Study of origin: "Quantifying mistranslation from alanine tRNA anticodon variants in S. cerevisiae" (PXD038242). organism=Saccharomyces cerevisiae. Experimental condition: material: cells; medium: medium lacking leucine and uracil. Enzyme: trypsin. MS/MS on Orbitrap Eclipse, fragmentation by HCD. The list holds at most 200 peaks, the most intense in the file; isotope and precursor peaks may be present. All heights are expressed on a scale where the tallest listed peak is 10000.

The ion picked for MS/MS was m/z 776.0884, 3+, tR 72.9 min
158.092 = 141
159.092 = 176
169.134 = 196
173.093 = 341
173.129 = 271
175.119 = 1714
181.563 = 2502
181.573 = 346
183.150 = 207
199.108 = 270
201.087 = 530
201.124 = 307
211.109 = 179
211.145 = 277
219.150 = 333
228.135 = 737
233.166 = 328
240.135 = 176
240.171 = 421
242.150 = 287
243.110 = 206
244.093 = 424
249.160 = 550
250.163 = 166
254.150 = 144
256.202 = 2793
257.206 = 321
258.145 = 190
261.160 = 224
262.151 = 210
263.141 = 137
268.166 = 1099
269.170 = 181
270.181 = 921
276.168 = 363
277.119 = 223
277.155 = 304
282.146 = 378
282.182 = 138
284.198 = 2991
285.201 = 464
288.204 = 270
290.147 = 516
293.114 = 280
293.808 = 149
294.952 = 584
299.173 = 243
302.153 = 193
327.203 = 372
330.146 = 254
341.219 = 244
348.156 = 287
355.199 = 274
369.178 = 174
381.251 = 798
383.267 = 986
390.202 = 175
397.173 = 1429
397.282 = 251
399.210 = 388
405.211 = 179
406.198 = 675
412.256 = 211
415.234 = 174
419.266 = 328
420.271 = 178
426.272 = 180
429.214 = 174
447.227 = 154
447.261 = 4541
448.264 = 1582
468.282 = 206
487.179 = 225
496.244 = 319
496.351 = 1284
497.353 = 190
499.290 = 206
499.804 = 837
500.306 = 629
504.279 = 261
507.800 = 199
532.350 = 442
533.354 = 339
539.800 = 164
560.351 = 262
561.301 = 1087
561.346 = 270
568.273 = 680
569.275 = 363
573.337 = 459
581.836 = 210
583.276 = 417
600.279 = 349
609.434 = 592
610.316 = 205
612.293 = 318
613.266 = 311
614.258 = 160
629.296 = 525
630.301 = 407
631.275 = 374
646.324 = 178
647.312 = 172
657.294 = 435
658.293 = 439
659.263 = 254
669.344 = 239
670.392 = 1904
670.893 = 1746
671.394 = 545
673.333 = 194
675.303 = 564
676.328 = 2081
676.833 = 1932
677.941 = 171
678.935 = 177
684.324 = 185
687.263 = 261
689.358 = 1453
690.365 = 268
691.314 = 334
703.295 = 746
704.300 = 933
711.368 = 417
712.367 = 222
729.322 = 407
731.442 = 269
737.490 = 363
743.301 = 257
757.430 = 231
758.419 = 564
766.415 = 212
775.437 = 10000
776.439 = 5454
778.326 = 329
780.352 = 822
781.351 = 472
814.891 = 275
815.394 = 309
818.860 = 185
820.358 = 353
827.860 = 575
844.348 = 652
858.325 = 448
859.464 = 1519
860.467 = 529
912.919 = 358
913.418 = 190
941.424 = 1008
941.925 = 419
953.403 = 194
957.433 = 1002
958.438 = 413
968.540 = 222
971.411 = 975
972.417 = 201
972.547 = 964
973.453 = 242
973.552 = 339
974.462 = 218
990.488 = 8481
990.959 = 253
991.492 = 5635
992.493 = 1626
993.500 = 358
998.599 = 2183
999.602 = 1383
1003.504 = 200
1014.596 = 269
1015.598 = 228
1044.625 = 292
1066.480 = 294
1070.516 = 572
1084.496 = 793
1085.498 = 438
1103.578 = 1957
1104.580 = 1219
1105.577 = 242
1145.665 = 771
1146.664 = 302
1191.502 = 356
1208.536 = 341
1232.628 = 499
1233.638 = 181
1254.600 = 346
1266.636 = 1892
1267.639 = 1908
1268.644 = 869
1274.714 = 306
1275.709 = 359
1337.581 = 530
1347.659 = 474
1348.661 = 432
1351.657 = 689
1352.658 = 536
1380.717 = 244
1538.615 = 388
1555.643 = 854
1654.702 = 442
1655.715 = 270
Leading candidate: VK(ac)LLIQNQDEMLK(ac)QGTLDR
Posterior probability: 90%
Competing matches: n/a
Modifications: acetylation on K2 and acetylation on K13; Calculated mass: 2325.2362 Da; Mass error: +3.1 ppm; Backbone bonds with an ion: 16 of 18; Taxon: Saccharomyces cerevisiae
Peak labels: 158.092 is y1-NH3 | 175.119 is y1 | 270.181 is b2 | 290.147 is y2 | 383.267 is b3 | 426.272 is b7(2+) | 496.351 is b4 | 497.353 is b4 iso1 | 504.279 is y4 | 561.301 is y5 | 609.434 is b5 | 669.344 is b11-NH3(2+) | 689.358 is y6 | 690.365 is y6 iso1 | 737.490 is b6 | 859.464 is y7 | 860.467 is y7 iso1 | 972.547 is y8 | 973.552 is y8 iso1 | 1103.578 is y9 | 1104.580 is y9 iso1 | 1105.577 is y9 iso2 | 1232.628 is y10 | 1233.638 is y10 iso1 | 1347.659 is y11 | 1348.661 is y11 iso1